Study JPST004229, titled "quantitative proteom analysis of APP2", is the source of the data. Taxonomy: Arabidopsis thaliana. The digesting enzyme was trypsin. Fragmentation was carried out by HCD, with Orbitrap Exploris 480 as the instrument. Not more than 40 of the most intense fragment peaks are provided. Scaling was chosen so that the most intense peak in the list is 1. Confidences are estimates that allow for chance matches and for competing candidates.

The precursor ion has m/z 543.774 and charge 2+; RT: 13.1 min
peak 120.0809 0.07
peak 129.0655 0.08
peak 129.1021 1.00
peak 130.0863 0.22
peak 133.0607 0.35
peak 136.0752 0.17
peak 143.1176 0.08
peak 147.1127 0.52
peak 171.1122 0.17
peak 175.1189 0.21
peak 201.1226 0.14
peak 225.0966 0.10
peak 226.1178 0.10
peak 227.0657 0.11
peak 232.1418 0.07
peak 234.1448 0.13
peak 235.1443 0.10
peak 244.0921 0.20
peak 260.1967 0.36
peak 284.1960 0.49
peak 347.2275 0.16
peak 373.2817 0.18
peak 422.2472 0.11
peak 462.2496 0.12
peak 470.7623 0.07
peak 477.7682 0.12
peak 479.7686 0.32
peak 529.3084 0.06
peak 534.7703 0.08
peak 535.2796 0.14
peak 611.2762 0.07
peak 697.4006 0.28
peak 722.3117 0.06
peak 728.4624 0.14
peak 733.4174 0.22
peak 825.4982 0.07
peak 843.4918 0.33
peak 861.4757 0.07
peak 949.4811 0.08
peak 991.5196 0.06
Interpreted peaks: 147.1127 -> y1 +K, 234.1448 -> y2 +S, 347.2275 -> y3 +L, 733.4174 -> y7, 949.4811 -> y9 +SE, 225.0966 -> b2 +HS, 611.2762 -> b6, 129.1021 -> y1-H2O, 130.0863 -> y1-NH3, 722.3117 -> b7-H2O, 534.7703 -> prec-H2O 2+
Possible identities:
- HSESVAELSK (firm)
Theoretical neutral mass: 1085.5353 Da
Matched intensity: 36%
Bond coverage: 7 of 9
Species: Arabidopsis thaliana
Observed mass: 1085.533 Da
Order taken from the database: S4-A6